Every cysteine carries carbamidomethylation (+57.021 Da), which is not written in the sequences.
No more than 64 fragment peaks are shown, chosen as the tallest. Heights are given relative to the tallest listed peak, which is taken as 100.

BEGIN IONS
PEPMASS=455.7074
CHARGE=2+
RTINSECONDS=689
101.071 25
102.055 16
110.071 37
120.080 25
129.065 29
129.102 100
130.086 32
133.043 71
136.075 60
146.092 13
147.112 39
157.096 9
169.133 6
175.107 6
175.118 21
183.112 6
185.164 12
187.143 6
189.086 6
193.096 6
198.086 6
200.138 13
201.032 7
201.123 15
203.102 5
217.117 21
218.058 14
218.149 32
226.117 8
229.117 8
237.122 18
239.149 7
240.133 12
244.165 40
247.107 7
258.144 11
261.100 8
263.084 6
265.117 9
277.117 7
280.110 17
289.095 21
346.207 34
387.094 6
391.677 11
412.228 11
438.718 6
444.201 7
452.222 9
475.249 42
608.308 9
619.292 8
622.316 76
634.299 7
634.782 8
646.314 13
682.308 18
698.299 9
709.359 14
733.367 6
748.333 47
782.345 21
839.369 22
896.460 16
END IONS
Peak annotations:
147.112	y1 +K
218.149	y2 +A
346.207	y4 +GA
475.249	y5 +E
622.316	y6 +F
782.345	y7 +C
391.677	y7++
839.369	y8 +G
129.065	b2 +AG
289.095	b3 +C
129.102	y1-H2O
130.086	y1-NH3
200.138	y2-H2O
201.123	y2-NH3
101.071	a2
261.100	a3
102.055	imm. E
120.080	imm. F
133.043	imm. C(cam)
Candidate peptides: {"AGCFEGAAK": "99%"}
Monoisotopic mass: 909.4015 Da; Precursor error: -1.3 ppm; Source protein: Peptidase M20 domain-containing protein 2 (LOC116308466, A0A6P8J507); Location: 283-291; Observed mass: 909.400 Da; Cleavage: one end was not made by the enzyme

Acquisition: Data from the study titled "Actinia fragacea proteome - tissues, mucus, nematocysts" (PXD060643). Sample species: Actinia fragacea. Conditions of this sample: extract: SDT buffer protein extract, trypsin digest. The digesting enzyme was trypsin. Spectra were acquired by HCD fragmentation; the instrument was Q Exactive HF.